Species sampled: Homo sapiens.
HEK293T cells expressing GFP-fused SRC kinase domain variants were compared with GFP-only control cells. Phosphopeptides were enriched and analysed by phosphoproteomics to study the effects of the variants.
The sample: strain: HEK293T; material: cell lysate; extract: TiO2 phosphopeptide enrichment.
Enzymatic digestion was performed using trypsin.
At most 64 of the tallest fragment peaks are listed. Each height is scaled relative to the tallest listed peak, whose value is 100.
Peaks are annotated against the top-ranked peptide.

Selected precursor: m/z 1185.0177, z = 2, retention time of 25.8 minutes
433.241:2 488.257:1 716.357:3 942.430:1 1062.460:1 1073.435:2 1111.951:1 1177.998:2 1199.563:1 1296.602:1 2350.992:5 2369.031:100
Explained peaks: y4 = 433.241 | y11 = 1199.563 | y12 = 1296.602 | y18 2+ = 1062.460 | b7 = 716.357 | b9 = 1073.435 | precursor = 2369.031
Sequences that fit:
1. SSAQLQTNY[Phospho]PSSDNSLYTNAK (confidence 0.90)
Mods: phosphorylation on Y9; Molecular formula: C96H150N27O41P; Matched intensity: 91%; Cleavages seen: 5 of 20; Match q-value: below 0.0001; From protein: Protein max (MAX, P61244); Taxon: Homo sapiens; Precursor neutral mass: 2368.021 Da